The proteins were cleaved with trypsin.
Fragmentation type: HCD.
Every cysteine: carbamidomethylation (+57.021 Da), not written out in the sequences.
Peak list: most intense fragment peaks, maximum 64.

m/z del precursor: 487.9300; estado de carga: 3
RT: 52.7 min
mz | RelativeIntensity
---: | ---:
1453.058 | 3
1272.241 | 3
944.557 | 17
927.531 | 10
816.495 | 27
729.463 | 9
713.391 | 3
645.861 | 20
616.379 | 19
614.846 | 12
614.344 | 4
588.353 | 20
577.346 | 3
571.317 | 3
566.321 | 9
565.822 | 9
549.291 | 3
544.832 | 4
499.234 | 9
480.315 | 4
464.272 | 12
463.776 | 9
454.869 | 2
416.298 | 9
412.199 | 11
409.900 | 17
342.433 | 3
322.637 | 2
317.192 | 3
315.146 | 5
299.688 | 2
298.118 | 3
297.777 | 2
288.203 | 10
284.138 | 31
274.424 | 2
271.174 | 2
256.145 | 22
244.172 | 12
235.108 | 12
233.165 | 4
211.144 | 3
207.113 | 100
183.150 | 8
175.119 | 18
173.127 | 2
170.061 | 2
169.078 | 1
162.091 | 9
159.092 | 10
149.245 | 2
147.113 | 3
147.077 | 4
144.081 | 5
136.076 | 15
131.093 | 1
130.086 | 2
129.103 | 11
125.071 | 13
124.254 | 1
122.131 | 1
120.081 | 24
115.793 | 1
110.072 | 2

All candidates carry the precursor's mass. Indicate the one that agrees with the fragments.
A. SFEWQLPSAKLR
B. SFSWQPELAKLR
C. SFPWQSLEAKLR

C, namely SFPWQSLEAKLR.

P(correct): 90%
Annotation: Imm-F = 120.081, Imm-W = 159.092, y1 = 175.119, a2 = 207.113, b2 = 235.108, y4++ = 244.172, int PW-CO = 256.145, y2-NH3 = 271.174, int PW = 284.138, y2 = 288.203, y5-H2O++ = 299.688, int WQ = 315.146, y10+++ = 409.900, int PWQ = 412.199, y3 = 416.298, y8-H2O++ = 463.776, y8-NH3++ = 464.272, int PWQS = 499.234, y9++ = 565.822, y9++ 13C = 566.321, y10++ = 614.344, y5 = 616.379, y6 = 729.463, y7 = 816.495, y8-NH3 = 927.531, y8 = 944.557